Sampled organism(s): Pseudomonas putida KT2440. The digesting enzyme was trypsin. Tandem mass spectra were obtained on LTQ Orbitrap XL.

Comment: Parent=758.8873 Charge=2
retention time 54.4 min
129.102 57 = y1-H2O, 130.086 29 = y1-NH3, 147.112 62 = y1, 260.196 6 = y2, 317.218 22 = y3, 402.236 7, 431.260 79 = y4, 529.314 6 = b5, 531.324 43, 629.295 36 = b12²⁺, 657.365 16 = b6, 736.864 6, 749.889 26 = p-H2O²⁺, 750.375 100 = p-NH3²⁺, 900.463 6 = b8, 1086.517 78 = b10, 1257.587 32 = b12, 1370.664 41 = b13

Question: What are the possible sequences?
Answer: TRASIQNEADNGLK
Confidence in the match: 99%

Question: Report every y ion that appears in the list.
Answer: y1, y2, y3 and y4.

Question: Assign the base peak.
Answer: You are looking at p-NH3²⁺ at m/z 750.375, which corresponds to the whole peptide after loss of ammonia.

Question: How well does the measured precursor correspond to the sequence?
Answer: Theoretical m/z = 758.8893, thus error = -2.7 ppm.